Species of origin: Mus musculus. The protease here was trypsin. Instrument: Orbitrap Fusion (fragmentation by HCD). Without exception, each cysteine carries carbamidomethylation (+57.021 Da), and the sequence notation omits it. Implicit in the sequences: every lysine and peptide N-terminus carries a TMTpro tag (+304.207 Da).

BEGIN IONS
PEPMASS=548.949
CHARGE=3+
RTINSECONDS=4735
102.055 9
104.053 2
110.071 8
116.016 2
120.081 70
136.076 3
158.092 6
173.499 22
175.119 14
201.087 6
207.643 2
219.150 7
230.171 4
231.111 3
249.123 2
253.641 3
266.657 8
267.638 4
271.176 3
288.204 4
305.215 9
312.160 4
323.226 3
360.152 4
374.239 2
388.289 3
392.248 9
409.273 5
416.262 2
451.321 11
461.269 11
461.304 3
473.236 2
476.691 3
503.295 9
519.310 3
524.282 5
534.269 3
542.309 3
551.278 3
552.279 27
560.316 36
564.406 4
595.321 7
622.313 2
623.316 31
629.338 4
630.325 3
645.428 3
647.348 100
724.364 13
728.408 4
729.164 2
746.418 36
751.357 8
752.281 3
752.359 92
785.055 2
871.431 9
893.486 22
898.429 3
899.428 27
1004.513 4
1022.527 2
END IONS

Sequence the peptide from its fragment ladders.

The precursor is at m/z 548.949, its charge is 3+, and its neutral mass is 1643.825 Da.

Reading from the C-terminal end, the y series starts at water plus a proton (19.018):
y1 175.119: +156.101 = R
y2 288.204: +113.085 = L/I
y3 416.262: +128.058 = Q
y4 503.295: +87.033 = S
y5 560.316: +57.021 = G
y6 647.348: +87.032 = S
y7 746.418: +99.070 = V
y8 893.486: +147.068 = F
y9 1022.527: +129.041 = E
From the final y ion to the full peptide (MH+): 622.31 = a gap, left open

b series (read from the N-terminus; start 1.007, a proton):
b1 392.248: +391.241 = S with the terminal +304.21
b2 552.279: +160.031 = C(+57.02)
b3 623.316: +71.037 = A
b4 752.359: +129.043 = E
b5 899.428: +147.069 = F

SCAEFVSGSQLR, calculated mass 1643.826 Da, is the peptide that was matched. These steps cannot tell L from I.

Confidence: 99%
Identified fragments: 175.119 -> y1 +R, 288.204 -> y2 +L, 416.262 -> y3 +Q, 503.295 -> y4 +S, 560.316 -> y5 +G, 647.348 -> y6 +S, 746.418 -> y7 +V, 893.486 -> y8 +F, 1022.527 -> y9 +E, 392.248 -> b1 +S, 552.279 -> b2 +C, 623.316 -> b3 +A, 752.359 -> b4 +E, 899.428 -> b5 +F, 158.092 -> y1-NH3, 271.176 -> y2-NH3, 542.309 -> y5-H2O, 629.338 -> y6-H2O, 630.325 -> y6-NH3, 728.408 -> y7-H2O, 1004.513 -> y9-H2O, 534.269 -> b2-H2O, 524.282 -> a2, 595.321 -> a3, 724.364 -> a4, 871.431 -> a5, 201.087 -> internal AE, 360.152 -> internal SGSQ, 102.055 -> imm E, 120.081 -> imm F, 305.215 -> intact tag